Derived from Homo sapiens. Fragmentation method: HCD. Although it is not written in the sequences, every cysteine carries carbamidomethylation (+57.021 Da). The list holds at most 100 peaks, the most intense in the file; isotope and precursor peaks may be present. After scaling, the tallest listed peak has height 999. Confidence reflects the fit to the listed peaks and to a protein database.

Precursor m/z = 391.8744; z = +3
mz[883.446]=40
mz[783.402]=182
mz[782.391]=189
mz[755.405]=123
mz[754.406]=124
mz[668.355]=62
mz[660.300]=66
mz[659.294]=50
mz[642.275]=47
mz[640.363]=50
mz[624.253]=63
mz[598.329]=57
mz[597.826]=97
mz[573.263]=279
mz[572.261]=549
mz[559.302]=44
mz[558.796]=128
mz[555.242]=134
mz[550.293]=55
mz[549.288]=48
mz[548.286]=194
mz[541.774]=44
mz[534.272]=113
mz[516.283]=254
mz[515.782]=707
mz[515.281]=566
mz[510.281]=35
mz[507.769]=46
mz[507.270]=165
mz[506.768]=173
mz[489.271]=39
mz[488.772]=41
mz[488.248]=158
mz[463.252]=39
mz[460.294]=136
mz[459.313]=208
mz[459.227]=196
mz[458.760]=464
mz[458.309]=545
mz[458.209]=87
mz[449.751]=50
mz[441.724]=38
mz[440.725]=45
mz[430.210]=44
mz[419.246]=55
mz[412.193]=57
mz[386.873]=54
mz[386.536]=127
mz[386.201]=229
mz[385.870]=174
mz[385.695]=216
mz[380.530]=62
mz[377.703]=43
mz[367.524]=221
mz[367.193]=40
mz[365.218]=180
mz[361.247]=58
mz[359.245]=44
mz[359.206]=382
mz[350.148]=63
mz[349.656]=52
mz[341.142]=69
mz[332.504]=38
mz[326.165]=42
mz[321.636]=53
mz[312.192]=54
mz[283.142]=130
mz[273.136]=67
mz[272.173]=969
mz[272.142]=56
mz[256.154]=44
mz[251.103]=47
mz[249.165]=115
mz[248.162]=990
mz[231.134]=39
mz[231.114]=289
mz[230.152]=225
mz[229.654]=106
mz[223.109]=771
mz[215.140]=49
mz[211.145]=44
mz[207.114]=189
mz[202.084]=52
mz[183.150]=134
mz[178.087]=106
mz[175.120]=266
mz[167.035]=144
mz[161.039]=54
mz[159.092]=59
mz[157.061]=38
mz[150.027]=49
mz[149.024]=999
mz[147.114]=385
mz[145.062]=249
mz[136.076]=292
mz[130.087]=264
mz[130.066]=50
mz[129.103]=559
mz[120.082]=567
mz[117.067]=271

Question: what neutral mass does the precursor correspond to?
1172.601 Da, where the mass equals 3 times (m/z − 1.00728).

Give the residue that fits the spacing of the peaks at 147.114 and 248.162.
Taking the difference yields 101.048, in agreement with threonine (T), residue mass 101.048.

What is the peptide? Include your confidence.
GSNWRDPITK
Estimated probability: 99%
Lower-ranked matches: none in contention

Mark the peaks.
117.067	a2
129.103	y1-H2O
130.087	y1-NH3
145.062	b2
147.114	y1
159.092	immonium W
229.654	y4++
230.152	y2-H2O
231.134	y2-NH3
248.162	y2
249.165	y2 isotope
312.192	int(PIT)
349.656	b6-H2O++
350.148	b6-NH3++
361.247	y3
365.218	y6++
385.870	parent-H2O+++
386.201	parent-NH3+++
386.536	parent-NH3+++ isotope
386.873	parent-NH3+++ 2nd isotope
506.768	y8-NH3++
507.270	y8-NH3++ isotope
507.769	y8-NH3++ 2nd isotope
515.281	y8++
515.782	y8++ isotope
516.283	y8++ 2nd isotope
558.796	y9++
559.302	y9++ isotope
572.261	int(NWRD)
573.263	int(NWRD) isotope

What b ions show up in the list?
b2.